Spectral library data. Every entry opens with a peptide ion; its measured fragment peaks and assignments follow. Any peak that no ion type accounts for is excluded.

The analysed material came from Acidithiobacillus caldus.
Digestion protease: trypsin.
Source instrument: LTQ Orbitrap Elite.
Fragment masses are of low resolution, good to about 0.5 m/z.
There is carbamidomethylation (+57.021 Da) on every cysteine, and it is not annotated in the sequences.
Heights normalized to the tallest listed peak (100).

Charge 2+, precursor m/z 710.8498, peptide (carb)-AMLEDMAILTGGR
m/z: 232.06 rel: 2 label: y2
m/z: 289.10 rel: 25 label: y3
m/z: 359.20 rel: 5 label: b3
m/z: 390.17 rel: 44 label: y4
m/z: 485.30 rel: 5 label: y5-H2O
m/z: 488.23 rel: 5 label: b4
m/z: 503.29 rel: 54 label: y5
m/z: 598.37 rel: 6 label: y6-H2O
m/z: 603.28 rel: 8 label: b5
m/z: 616.42 rel: 21 label: y6
m/z: 653.87 rel: 13 label: y12++
m/z: 687.46 rel: 11 label: y7
m/z: 701.86 rel: 100 label: parent-H2O++
m/z: 734.33 rel: 10 label: b6
m/z: 805.35 rel: 33 label: b7
m/z: 818.48 rel: 4 label: y8
m/z: 918.43 rel: 44 label: b8
m/z: 933.46 rel: 12 label: y9
m/z: 1031.50 rel: 48 label: b9
m/z: 1062.47 rel: 9 label: y10
m/z: 1132.55 rel: 38 label: b10
m/z: 1171.67 rel: 8 label: b11-H2O
m/z: 1246.57 rel: 2 label: b12
Confidence: highly likely, 90%